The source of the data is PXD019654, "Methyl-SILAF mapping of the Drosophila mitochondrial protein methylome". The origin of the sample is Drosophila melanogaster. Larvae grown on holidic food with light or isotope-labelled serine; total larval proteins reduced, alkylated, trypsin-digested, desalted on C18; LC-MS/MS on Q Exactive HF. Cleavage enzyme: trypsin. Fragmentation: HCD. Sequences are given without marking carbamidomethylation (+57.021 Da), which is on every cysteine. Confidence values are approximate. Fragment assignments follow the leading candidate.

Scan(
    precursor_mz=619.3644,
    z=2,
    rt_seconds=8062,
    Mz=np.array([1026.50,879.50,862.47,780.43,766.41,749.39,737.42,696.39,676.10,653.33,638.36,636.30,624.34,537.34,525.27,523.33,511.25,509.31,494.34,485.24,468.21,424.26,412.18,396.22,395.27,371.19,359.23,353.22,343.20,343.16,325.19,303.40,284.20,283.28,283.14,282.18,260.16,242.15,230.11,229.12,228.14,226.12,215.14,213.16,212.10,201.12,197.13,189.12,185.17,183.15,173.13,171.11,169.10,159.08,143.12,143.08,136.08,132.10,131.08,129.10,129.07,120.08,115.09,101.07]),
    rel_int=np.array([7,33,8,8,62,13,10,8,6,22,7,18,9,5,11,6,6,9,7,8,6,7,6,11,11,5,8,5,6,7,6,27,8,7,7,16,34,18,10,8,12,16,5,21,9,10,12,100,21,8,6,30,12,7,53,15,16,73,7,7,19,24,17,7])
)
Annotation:
int(AG-CO): 101.07
a(2): 115.09
int(AG): 129.07
y(1): 132.10
b(2): 143.08
int(PA): 169.10
y(2)-H2O: 171.11
int(IV-CO): 185.17
y(2): 189.12
int(VE-CO): 201.12
int(NP): 212.10
int(IV): 213.16
int(VAG): 228.14
int(VE): 229.12
b(3): 242.15
y(3): 260.16
int(PAI): 282.18
int(NPA): 283.14
int(IVA): 284.20
int(VEN): 343.16
a(4): 343.20
y(4): 359.23
b(4): 371.19
int(PAII): 395.27
int(NPAI): 396.22
int(ENPA): 412.18
b(5)-NH3: 468.21
b(5): 485.24
int(PAIIV): 494.34
b(7)-NH3: 636.30
b(7): 653.33
b(8)-NH3: 749.39
b(8): 766.41
b(9)-NH3: 862.47
b(9): 879.50
Sequences that fit:
* AAVENPAIIVAGL, near certain, 99%
Modified residues: none
Chemical formula: C56H96N14O17
Calculated monoisotopic mass: 1236.7078 Da
Share of listed intensity explained: 68%
Backbone bonds with an ion: 10 of 12
Observed mass: 1236.714 Da
Residues whose order the peaks leave open: P6-A7